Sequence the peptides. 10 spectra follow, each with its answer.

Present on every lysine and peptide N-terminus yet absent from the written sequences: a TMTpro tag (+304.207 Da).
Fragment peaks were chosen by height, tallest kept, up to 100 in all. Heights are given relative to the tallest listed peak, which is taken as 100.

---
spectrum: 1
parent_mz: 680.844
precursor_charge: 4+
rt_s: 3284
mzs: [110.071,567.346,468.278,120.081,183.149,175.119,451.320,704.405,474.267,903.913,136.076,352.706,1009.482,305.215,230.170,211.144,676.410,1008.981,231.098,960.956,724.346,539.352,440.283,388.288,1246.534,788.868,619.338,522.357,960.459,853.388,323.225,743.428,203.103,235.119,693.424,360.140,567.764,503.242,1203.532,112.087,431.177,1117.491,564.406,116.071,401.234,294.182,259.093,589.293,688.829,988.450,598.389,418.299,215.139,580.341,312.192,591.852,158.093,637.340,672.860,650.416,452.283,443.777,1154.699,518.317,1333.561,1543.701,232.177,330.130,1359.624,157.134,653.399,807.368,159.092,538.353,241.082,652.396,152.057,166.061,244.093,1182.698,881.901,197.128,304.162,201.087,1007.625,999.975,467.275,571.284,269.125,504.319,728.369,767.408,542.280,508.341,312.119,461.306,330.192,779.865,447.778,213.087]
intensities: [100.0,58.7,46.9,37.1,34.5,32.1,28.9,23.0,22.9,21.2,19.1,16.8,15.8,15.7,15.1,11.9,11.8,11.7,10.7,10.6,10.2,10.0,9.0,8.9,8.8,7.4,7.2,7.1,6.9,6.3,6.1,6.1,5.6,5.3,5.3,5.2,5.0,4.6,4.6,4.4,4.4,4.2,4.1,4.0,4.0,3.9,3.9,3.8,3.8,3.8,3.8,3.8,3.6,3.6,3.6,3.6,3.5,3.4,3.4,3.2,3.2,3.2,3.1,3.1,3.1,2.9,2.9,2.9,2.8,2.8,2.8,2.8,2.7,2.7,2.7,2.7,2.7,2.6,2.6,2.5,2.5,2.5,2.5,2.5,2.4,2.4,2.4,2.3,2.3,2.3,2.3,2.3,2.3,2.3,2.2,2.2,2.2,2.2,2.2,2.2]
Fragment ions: 110.071: immonium H, 112.087: immonium R-NH3, 136.076: immonium Y, 158.093: y1-NH3, 175.119: y1, 183.149: int PL-CO, 197.128: int LT-H2O, 201.087: int EA, 203.103: int TE-CO, 211.144: int PL, 213.087: int TE-H2O, 215.139: int LT, 231.098: int TE, 235.119: int HP, 241.082: int EE-H2O, 259.093: int EE, 294.182: int PLT-H2O, 304.162: y2, 305.215: intact tag, 312.119: int EEA-H2O, 312.192: int PLT, 330.130: int EEA, 352.706: b3++, 360.140: int TEE, 401.234: b4++, 431.177: int TEEA, 440.283: a1, 468.278: b1, 474.267: y4, 503.242: y8++, 539.352: a2, 567.346: b2, 567.764: y9++, 571.284: y5-H2O, 589.293: y5, 637.340: b8++, 672.860: b9++, 676.410: a3, 688.829: y11++, 704.405: b3, 724.346: y12++, 728.369: y6-NH3, 779.865: y13-H2O++, 788.868: y13++, 853.388: y14++, 903.913: y15++, 960.459: y16++, 960.956: y16++ isotope, 988.450: y8-NH3, 999.975: y17-H2O++, 1008.981: y17++, 1009.482: y17++ isotope, 1117.491: y9-NH3, 1246.534: y10-NH3, 1359.624: y11-NH3
Possible sequences:
- YVHPLTEEAIEEMERDGLER (very strong, 99%)
Modified residues: only the fixed ones; Backbone bonds with an ion: 15 of 19; Protein: Ferrochelatase, mitochondrial (FECH, P22830); Organism: Homo sapiens; Precursor neutral mass: 2719.347 Da

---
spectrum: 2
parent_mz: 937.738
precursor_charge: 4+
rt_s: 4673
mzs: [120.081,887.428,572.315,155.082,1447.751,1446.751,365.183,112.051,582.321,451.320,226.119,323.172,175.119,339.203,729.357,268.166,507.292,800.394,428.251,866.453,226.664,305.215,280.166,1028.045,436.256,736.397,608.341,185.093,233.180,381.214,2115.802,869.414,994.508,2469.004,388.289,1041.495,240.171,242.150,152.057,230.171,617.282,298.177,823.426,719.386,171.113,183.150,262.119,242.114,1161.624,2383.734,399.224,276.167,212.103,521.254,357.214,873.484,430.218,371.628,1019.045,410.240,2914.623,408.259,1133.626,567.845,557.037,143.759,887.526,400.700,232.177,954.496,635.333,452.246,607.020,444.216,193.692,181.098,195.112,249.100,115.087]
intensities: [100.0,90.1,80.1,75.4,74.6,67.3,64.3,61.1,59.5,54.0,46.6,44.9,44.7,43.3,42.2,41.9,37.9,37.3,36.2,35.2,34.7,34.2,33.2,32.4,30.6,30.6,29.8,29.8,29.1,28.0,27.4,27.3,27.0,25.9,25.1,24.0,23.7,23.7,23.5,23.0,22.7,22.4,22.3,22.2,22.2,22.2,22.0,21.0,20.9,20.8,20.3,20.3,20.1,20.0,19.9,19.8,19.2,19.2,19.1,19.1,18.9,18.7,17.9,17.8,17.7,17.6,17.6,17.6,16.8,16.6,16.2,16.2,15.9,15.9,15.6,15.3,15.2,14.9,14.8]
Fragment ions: 120.081: immonium F, 175.119: y1, 242.114: int SPG, 242.150: int GLA, 268.166: int PGL, 276.167: y2, 280.166: int PSL-H2O, 298.177: int PSL, 305.215: intact tag, 323.172: int PPQ, 339.203: int PQL, 399.224: int PSLT, 410.240: int PQLA, 436.256: int PPQL, 507.292: b2-H2O, 572.315: y5, 582.321: b3, 608.341: int PPQLAT, 719.386: y6, 729.357: b4, 736.397: b5-CH4SO, 800.394: b5, 823.426: b6-CH4SO, 866.453: y7, 869.414: b6-H2O, 887.428: b6, 994.508: y8, 1041.495: b8, 1161.624: b10-CH4SO, 1446.751: y12, 1447.751: y12 isotope
Possible sequences:
- GYGM[Oxidation]ASPGLAAPSLTPPQLATPNLQQFFPQATR (strong, 90%)
Modified residues: oxidation on M4; Backbone bonds with an ion: 12 of 32; Protein: Cip1-interacting zinc finger protein (CIZ1, Q9ULV3); Organism: Homo sapiens; Precursor neutral mass: 3746.923 Da

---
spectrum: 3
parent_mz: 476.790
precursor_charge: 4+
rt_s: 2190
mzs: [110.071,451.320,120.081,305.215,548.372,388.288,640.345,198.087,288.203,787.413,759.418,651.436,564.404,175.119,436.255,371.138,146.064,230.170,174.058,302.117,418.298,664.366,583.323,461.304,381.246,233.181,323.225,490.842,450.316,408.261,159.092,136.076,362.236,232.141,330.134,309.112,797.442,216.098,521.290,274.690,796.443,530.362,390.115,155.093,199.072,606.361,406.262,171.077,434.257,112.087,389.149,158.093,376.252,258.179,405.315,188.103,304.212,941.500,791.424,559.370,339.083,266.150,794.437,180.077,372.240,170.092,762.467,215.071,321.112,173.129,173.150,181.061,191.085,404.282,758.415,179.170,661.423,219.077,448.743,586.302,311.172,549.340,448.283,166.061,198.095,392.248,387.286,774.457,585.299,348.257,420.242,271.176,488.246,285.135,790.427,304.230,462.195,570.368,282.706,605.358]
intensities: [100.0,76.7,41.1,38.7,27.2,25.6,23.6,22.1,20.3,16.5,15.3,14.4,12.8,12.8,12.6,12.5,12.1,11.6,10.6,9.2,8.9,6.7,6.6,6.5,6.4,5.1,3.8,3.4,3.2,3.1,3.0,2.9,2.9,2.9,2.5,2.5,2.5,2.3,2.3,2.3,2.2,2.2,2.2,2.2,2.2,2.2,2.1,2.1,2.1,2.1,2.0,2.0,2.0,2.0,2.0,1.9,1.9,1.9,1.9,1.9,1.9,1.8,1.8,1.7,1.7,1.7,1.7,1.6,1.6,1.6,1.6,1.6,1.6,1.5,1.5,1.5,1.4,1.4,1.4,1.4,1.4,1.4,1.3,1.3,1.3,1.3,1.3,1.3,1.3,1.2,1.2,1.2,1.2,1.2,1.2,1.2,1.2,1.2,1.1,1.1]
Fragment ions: 110.071: immonium H, 120.081: immonium F, 274.690: y2++, 285.135: int FH, 305.215: intact tag, 408.261: a1, 436.255: b1, 451.320: y1, 490.842: y3++, 530.362: y2-H2O, 548.372: y2, 559.370: y4++, 570.368: int HK, 583.323: b2, 640.345: b3, 759.418: a4, 774.457: int GFHK, 787.413: b4
Possible sequences:
- MFGFHKPK (very strong, 99%)
Modified residues: only the fixed ones; Backbone bonds with an ion: 7 of 7; Protein: SIN3-HDAC complex-associated factor (SINHCAF, Q9NP50); Organism: Homo sapiens; Precursor neutral mass: 1903.131 Da

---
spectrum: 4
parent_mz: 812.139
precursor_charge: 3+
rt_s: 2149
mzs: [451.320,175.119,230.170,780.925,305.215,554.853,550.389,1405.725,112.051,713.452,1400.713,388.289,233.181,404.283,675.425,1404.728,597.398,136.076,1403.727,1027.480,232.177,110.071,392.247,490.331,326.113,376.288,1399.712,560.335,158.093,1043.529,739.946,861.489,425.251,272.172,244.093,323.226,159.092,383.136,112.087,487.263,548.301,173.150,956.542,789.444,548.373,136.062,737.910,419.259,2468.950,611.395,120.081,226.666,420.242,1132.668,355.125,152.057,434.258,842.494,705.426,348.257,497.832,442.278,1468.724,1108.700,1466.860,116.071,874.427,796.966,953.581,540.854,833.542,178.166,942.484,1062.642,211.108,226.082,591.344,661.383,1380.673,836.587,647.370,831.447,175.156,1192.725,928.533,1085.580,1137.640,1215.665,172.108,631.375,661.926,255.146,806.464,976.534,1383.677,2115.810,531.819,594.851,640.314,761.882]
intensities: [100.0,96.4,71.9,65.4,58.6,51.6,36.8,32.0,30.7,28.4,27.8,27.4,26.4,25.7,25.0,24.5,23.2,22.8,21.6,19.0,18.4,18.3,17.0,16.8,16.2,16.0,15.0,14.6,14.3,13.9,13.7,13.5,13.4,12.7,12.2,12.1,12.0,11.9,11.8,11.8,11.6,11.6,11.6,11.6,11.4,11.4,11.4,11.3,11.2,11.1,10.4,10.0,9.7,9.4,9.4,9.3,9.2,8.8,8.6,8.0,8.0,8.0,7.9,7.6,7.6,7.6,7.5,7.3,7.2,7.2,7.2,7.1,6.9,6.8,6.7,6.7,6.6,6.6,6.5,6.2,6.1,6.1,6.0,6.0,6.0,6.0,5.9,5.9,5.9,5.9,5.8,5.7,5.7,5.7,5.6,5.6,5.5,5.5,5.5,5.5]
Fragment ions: 136.076: immonium Y, 305.215: intact tag, 376.288: a1, 404.283: b1, 451.320: y1, 497.832: b4++, 550.389: y2, 554.853: b5++, 611.395: b6++, 675.425: b7++, 705.426: int KGTN, 713.452: y3, 739.946: b8++, 796.966: b9++, 806.464: p-NH3+++, 836.587: b2, 842.494: y4, 861.489: b10++, 956.542: y5, 1085.580: y6, 1108.700: b5
Possible sequences:
- VKGTNIQENEYVK (very strong, 99%)
Modified residues: only the fixed ones; Backbone bonds with an ion: 11 of 12; Protein: Protein pelota homolog (PELO, Q9BRX2); Organism: Homo sapiens; Precursor neutral mass: 2433.395 Da

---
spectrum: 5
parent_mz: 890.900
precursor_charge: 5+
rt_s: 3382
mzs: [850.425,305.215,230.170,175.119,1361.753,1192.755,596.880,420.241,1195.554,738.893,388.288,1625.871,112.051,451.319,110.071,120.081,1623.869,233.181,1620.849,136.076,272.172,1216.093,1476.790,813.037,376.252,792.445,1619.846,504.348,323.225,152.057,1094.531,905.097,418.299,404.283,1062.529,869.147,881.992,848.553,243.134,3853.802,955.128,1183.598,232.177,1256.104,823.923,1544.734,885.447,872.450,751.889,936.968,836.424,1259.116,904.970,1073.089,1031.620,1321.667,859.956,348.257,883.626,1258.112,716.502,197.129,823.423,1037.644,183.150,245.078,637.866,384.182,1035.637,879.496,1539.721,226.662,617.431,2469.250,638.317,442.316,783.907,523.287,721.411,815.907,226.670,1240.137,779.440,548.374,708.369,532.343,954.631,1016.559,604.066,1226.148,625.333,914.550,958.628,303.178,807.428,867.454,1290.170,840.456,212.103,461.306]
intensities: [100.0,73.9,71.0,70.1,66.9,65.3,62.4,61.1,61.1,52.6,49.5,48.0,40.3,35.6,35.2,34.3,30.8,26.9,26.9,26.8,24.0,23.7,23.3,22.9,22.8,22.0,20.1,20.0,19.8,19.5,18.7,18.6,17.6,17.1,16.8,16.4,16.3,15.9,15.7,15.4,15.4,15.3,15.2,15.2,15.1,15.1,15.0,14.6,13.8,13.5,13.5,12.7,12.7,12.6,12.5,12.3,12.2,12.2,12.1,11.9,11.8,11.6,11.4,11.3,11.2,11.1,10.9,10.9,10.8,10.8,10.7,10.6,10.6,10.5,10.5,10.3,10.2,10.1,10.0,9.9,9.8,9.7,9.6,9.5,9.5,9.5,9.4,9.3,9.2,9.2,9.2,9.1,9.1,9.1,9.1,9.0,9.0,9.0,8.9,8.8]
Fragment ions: 305.215: intact tag, 348.257: a1, 376.252: b1, 442.316: y2++, 451.319: y1, 523.287: b2, 596.880: y5++, 638.317: b3, 813.037: y6++, 815.907: b9++, 848.553: y7++, 872.450: b10++, 883.626: y2, 905.097: y8++, 936.968: b11++, 954.631: y9++, 955.128: y9++ isotope, 1094.531: b14++, 1192.755: y5, 1321.667: b18++
Possible sequences:
- AM[Oxidation]DEMNGKEIEGEEIEIVLAKPPDKK (very strong, 99%)
Modified residues: oxidation on M2; Backbone bonds with an ion: 14 of 25; Protein: Heterogeneous nuclear ribonucleoprotein R (HNRNPR, O43390); Organism: Homo sapiens; Precursor neutral mass: 4449.464 Da

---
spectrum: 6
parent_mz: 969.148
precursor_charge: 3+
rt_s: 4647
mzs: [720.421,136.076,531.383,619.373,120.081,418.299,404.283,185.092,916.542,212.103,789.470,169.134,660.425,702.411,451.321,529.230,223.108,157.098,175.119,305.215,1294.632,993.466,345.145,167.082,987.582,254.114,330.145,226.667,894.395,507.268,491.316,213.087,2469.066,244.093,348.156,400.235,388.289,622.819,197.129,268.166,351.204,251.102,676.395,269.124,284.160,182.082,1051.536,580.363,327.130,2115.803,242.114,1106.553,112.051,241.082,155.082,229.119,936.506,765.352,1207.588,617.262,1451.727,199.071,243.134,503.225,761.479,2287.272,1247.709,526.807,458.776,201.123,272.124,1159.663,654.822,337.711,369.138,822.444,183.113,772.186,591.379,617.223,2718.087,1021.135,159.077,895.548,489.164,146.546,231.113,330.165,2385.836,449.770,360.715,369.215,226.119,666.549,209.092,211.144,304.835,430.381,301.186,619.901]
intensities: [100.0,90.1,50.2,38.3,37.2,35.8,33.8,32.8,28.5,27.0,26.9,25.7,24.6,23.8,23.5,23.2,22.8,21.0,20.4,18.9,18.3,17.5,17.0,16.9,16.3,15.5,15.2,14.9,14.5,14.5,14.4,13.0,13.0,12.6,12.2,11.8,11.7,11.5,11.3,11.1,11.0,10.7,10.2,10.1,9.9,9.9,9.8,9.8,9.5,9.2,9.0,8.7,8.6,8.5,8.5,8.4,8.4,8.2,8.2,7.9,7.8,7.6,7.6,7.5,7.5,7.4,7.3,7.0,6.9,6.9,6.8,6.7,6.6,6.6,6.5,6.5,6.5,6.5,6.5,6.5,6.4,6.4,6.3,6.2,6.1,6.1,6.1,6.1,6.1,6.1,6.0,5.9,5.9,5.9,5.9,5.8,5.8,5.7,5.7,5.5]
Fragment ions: 120.081: immonium F, 175.119: y1, 305.215: intact tag, 418.299: b1, 507.268: y4, 531.383: b2, 660.425: b3, 761.479: a4, 765.352: y6, 789.470: b4, 894.395: y7, 936.506: b5, 993.466: y8, 1051.536: b6, 1106.553: y9, 1207.588: y10, 1294.632: y11
Possible sequences:
- LLEEM[Oxidation]DQEFGVSTLVEEEFGQR (strong, 90%)
Modified residues: oxidation on M5; Backbone bonds with an ion: 14 of 21; Protein: U4/U6.U5 tri-snRNP-associated protein 1 (SART1, O43290); Organism: Homo sapiens; Precursor neutral mass: 2904.422 Da

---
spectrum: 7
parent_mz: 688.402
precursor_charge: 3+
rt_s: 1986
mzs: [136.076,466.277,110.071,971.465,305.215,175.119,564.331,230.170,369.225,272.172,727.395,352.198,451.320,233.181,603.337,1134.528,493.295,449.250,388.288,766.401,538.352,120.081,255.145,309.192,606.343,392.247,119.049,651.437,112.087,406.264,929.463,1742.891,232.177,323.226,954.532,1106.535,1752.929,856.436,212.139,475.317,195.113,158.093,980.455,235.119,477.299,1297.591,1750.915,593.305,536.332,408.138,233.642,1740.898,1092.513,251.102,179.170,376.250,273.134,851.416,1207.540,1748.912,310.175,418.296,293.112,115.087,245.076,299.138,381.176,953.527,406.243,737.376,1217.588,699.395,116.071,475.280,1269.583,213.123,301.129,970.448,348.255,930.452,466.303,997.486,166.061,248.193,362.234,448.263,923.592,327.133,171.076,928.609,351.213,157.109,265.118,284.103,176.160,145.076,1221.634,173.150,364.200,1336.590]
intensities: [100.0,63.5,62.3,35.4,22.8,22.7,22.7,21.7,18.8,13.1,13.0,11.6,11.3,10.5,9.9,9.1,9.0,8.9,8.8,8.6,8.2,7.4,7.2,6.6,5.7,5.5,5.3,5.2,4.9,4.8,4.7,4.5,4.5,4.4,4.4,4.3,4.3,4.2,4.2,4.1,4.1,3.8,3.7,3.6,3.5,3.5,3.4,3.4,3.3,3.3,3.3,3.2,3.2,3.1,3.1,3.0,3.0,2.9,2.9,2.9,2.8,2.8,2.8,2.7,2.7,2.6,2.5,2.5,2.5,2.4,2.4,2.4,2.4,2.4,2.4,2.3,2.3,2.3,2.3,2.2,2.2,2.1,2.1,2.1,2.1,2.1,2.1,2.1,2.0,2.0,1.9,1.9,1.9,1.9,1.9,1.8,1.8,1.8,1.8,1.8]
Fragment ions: 305.215: intact tag, 406.264: b1, 451.320: y1, 477.299: b2, 538.352: y2, 606.343: b3, 651.437: y3, 737.376: b4
Possible sequences:
- TAEMNEKLSK (strong, 90%)
Modified residues: only the fixed ones; Backbone bonds with an ion: 7 of 9; Protein: SWI/SNF-related matrix-associated actin-dependent regulator of chromatin subfamily A member 5 (SMARCA5, O60264); Organism: Homo sapiens; Precursor neutral mass: 2062.184 Da

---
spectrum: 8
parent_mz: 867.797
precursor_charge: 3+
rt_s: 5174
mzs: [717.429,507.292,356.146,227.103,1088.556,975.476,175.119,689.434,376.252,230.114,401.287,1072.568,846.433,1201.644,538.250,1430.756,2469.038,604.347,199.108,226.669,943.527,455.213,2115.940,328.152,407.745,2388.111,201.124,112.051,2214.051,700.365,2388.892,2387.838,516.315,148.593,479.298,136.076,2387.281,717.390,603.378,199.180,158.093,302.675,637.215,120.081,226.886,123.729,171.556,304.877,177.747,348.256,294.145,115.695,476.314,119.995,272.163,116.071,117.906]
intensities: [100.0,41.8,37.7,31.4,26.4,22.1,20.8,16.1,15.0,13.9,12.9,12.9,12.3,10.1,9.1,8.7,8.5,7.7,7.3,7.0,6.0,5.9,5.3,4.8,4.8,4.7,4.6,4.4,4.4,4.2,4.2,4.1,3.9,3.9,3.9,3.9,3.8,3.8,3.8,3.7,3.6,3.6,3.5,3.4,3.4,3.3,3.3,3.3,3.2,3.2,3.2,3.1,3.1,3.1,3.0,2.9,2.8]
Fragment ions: 158.093: y1-NH3, 175.119: y1, 199.108: int PE-CO, 201.124: int VT, 227.103: int PE, 230.114: int TQ, 348.256: a1, 356.146: int PEE, 376.252: b1, 401.287: y3, 455.213: int PEEV, 479.298: a2, 507.292: b2, 516.315: y4, 604.347: b3, 689.434: a4, 700.365: y6-NH3, 717.390: y6, 717.429: b4, 846.433: y7, 943.527: b6, 975.476: y8, 1072.568: b7, 1088.556: y9, 1201.644: y10, 1430.756: y12
Possible sequences:
- AMPLPEEVTQILEENSDLIR (very strong, 99%)
Modified residues: only the fixed ones; Backbone bonds with an ion: 15 of 19; Protein: Elongation factor-like GTPase 1 (EFL1, Q7Z2Z2); Organism: Homo sapiens; Precursor neutral mass: 2600.369 Da

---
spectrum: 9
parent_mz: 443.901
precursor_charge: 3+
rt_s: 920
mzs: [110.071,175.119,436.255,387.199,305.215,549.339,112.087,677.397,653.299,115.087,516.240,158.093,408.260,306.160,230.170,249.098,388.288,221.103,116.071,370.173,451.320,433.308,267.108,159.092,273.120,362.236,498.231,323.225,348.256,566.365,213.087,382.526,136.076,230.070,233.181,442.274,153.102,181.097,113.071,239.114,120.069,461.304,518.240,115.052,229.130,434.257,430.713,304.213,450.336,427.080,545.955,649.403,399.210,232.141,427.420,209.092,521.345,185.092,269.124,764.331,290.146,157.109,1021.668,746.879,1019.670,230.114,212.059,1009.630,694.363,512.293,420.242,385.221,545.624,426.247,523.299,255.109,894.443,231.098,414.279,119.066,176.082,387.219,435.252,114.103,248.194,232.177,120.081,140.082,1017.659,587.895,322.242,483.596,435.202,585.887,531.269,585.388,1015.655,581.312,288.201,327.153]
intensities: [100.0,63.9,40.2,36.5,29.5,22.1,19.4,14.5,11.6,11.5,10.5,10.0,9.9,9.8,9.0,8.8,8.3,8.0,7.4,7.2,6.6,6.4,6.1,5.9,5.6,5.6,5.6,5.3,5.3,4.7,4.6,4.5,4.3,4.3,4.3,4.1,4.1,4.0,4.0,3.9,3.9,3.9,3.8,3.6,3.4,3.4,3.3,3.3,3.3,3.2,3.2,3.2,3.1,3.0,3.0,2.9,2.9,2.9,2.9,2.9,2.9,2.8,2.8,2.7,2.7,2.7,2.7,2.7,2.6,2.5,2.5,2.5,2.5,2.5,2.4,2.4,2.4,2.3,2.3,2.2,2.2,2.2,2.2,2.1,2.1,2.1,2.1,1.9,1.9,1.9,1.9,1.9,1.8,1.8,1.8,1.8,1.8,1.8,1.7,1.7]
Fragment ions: 110.071: immonium H, 112.087: immonium R-NH3, 157.109: y1-H2O, 158.093: y1-NH3, 175.119: y1, 185.092: int PD-CO, 213.087: int PD, 239.114: int HE-CO, 249.098: int HE-H2O, 267.108: int HE, 273.120: y2-NH3, 290.146: y2, 305.215: intact tag, 327.153: y5++, 370.173: y3-NH3, 387.199: y3, 408.260: a1, 436.255: b1, 498.231: y4-H2O, 516.240: y4, 521.345: a2, 549.339: b2, 649.403: a3, 653.299: y5, 677.397: b3, 764.331: y6-NH3, 894.443: y7
Possible sequences:
- MLQHEPDR (very strong, 99%)
Modified residues: only the fixed ones; Backbone bonds with an ion: 7 of 7; Protein: Protein pelota homolog (PELO, Q9BRX2); Organism: Homo sapiens; Precursor neutral mass: 1328.681 Da

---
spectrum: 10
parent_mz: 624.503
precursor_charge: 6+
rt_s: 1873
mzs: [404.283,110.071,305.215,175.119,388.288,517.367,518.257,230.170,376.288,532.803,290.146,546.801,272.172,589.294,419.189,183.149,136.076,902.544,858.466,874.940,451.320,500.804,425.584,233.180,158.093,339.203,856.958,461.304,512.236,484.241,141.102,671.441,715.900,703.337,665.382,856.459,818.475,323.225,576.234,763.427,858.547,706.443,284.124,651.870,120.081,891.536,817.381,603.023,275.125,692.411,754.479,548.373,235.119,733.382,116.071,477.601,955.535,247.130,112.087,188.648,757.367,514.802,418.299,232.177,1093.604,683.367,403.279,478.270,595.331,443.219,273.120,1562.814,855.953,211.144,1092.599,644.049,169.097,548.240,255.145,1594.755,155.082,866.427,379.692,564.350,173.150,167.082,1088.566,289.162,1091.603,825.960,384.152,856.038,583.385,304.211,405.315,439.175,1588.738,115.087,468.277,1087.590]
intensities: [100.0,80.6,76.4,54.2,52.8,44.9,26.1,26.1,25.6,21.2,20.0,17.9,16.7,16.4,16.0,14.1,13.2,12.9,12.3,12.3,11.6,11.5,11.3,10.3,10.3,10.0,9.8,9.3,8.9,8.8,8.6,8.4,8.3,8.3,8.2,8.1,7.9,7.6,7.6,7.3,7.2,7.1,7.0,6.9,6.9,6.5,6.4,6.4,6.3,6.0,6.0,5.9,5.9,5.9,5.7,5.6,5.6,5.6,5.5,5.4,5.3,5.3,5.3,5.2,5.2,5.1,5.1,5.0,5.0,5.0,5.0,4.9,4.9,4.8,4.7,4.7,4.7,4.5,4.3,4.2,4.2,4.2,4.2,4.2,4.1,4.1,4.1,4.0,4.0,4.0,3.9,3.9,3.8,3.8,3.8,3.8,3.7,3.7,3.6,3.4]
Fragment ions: 110.071: immonium H, 112.087: immonium R-NH3, 141.102: int PA-CO, 155.082: int PG, 158.093: y1-NH3, 169.097: int PA, 175.119: y1, 183.149: int LP-CO, 211.144: int LP, 235.119: int HP, 247.130: int HH-CO, 273.120: y2-NH3, 275.125: int HH, 284.124: int PAD, 290.146: y2, 305.215: intact tag, 339.203: int PIQ, 376.288: a1, 404.283: b1, 419.189: y3, 439.175: int PGM[Oxidation]H, 477.601: b10+++, 478.270: b6++, 517.367: b2, 518.257: y4, 546.801: b7++, 564.350: int MK, 576.234: int PGM[Oxidation]HH, 589.294: y5, 595.331: b8++, 651.870: b9++, 665.382: b12+++, 671.441: b4, 692.411: int QMK, 703.337: y6, 715.900: b10++, 733.382: y10++, 754.479: b5-CH4SO, 763.427: int SEKN, 817.381: y7, 818.475: b5, 866.427: y13-NH3++, 874.940: y13++, 891.536: b6-CH4SO, 902.544: int PIQMK, 955.535: b6, 1092.599: b7, 1093.604: b7 isotope
Possible sequences:
- VLPGM[Oxidation]HHPIQMKPADSEKNNAVEDR (very strong, 99%)
Modified residues: oxidation on M5; Backbone bonds with an ion: 18 of 24; Protein: CUGBP Elav-like family member 1 (CELF1, Q92879); Organism: Homo sapiens; Precursor neutral mass: 3740.974 Da

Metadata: This one is from Homo sapiens. Sample details: strain: LNCaP; material: nuclear lysate. The peptides result from digestion with trypsin. Acquisition: HCD on Orbitrap Exploris 480.